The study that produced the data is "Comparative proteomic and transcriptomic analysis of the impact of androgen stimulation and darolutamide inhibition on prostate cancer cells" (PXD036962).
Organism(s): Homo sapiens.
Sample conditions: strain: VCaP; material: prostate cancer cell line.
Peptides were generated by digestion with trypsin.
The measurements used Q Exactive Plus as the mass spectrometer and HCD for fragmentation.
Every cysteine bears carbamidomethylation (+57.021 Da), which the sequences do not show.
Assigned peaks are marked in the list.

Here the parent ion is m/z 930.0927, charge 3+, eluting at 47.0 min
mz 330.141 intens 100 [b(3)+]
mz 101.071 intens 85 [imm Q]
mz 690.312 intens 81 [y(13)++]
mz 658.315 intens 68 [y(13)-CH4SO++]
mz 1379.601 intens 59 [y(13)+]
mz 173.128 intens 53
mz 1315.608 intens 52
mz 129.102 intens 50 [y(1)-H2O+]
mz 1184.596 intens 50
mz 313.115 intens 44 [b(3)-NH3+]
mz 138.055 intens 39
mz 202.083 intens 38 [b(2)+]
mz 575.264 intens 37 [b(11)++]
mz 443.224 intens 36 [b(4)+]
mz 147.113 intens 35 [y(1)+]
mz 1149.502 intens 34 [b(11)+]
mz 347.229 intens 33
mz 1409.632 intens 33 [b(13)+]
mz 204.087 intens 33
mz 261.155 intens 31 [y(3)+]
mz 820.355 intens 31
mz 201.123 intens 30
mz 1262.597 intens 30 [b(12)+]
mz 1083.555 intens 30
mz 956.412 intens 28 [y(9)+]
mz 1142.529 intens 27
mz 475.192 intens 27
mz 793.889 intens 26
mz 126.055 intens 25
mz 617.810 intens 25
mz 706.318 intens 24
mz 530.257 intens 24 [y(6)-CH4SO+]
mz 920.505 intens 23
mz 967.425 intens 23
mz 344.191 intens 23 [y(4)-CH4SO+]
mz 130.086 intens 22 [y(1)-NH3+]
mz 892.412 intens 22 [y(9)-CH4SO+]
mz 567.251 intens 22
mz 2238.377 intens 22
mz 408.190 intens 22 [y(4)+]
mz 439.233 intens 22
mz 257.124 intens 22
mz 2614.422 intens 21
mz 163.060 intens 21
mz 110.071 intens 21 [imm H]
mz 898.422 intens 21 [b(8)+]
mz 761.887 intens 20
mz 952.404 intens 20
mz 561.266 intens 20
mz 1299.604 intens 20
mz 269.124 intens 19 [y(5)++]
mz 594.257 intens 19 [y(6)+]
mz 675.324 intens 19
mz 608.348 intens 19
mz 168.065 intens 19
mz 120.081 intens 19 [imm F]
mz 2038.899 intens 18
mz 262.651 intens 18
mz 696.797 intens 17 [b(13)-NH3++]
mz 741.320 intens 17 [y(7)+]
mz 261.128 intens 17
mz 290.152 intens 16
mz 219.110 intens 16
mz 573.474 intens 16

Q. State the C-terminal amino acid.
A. Lysine, i.e. K.

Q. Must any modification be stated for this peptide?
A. Reportable modification: yes; oxidation on M13 and oxidation on M23.

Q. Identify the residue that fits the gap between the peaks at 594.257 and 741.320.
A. The separation is 147.063, consistent with phenylalanine (F) at residue mass 147.068.

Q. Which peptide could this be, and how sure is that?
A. SNQLFNGHGGHIM[Oxidation]PPTQSQFGEM[Oxidation]GGK
How sure: 99%
Other possibilities: none found

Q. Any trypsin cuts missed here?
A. There are none.

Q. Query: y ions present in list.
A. y1, y3, y4, y5, y6, y7, y9 and y13.